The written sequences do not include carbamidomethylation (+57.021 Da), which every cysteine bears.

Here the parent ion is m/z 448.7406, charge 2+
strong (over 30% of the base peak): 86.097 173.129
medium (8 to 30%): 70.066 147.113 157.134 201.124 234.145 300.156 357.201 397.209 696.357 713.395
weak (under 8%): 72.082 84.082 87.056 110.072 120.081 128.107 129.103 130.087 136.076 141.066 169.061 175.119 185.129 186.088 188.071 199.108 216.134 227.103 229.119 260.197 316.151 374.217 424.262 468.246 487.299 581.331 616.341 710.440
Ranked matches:
- SIDLAYSK | high, 99%
Formula: C40H65N9O14
Precursor mass error: +1.7 ppm
Intensity explained: 70%
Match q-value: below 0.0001
Species: Photorhabdus laumondii
Precursor neutral mass: 895.467 Da
Assignments:
mz,ion
173.13,a2
86.10,immonium L/I
696.36,y6
201.12,b2
300.16,int DLA
234.15,y2
157.13,int LA-CO
147.11,y1
397.21,y3
229.12,int ID
136.08,immonium Y
468.25,y4
129.10,y1-H2O
581.33,y5
316.15,b3
84.08,immonium K-NH3
185.13,int LA
216.13,y2-H2O
130.09,y1-NH3

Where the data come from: Source organism: Photorhabdus laumondii. The study examines how the Hfq-dependent small RNA ArcZ controls specialized metabolite production in entomopathogenic bacteria by base-pairing with the mRNA of the repressor HexA. Label-free proteomics of bacterial cell pellets was used alongside transcriptomics to describe the regulon. Digest: trypsin. Spectrometer: Q Exactive.